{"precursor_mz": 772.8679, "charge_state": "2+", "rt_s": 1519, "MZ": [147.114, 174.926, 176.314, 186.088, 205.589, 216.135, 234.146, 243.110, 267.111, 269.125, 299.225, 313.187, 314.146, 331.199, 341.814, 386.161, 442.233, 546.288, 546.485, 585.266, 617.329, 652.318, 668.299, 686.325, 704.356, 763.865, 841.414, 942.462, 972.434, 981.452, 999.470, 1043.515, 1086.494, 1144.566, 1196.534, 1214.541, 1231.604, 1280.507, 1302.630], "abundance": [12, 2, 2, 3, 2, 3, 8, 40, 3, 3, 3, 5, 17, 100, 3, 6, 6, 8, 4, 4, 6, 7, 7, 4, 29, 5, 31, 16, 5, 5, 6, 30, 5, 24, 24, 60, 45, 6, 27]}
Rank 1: GGQASTTTHSASQPSK
How sure: 99%
Modifications: none | Formula: C61H101N21O26 | Error: -0.9 ppm | Explained intensity: 89% | Cleavages seen: 13 of 15 | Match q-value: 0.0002 | Observed mass: 1543.721 Da | Order taken from the database: G1-Q3
Annotation: y1 +K at 147.114; y2 +S at 234.146; y3 +P at 331.199; y5 +SQ at 546.288; y6 +A at 617.329; y7 +S at 704.356; y8 +H at 841.414; y9 +T at 942.462; y10 +T at 1043.515; y11 +T at 1144.566; y12 +S at 1231.604; y13 +A at 1302.630; b3 +GGQ at 243.110; b4 +A at 314.146; b12 at 1086.494; b13 +Q at 1214.541; y2-H2O at 216.135; y3-H2O at 313.187; y4-NH3 at 442.233; b7-H2O at 585.266; b11-H2O at 981.452; b13-H2O at 1196.534; p-H2O^2 at 763.865; internal GQ at 186.088

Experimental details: The material is from Arabidopsis thaliana. Digest: trypsin.